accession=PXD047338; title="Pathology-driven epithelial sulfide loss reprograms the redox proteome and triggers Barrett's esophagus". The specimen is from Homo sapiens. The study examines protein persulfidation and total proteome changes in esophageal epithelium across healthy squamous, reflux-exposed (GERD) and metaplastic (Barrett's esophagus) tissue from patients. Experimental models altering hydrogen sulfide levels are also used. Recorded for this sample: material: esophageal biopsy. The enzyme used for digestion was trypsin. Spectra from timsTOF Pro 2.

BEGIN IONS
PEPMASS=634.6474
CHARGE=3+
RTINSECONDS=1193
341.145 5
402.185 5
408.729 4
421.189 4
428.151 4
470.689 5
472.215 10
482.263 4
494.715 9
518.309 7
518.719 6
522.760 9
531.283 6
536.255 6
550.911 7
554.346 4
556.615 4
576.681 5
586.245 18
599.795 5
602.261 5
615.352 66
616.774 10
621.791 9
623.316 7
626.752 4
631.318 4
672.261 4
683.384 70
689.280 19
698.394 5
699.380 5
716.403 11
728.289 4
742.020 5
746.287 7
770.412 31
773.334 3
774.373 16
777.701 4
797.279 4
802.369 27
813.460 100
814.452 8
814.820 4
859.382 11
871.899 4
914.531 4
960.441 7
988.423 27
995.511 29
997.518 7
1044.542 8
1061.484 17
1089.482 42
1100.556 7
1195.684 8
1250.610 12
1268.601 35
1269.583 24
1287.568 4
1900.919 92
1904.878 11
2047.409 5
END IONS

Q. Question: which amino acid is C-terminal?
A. The residue is arginine (R).

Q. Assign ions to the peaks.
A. b9-H2O^2 at 421.189; b10^2 at 494.715; y5 at 518.309; b6 at 602.261; y6 at 615.352; b7-NH3 at 672.261; b7 at 689.280; y7-H2O at 698.394; y7-NH3 at 699.380; y7 at 716.403; a8 at 774.373; b8 at 802.369; y8 at 813.460; b9 at 859.382; b10 at 988.423; a11 at 1061.484; b11 at 1089.482; y11 at 1100.556; b13-H2O at 1269.583; b13 at 1287.568

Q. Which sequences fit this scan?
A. TDRGGDSIGETPTPGASKR - very high, 99%

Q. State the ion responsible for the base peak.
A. The peak at m/z 813.460 is the ion y8, which here means the last 8 residues (PTPGASKR), charge 1+.

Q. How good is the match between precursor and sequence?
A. Error -1.8 ppm vs. calculated m/z 634.6486.

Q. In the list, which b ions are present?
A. b6, b7, b8, b9, b10, b11 and b13.

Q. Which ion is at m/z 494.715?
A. The ion b10^2 accounts for m/z 494.715: the first 10 residues (TDRGGDSIGE), charge 2+.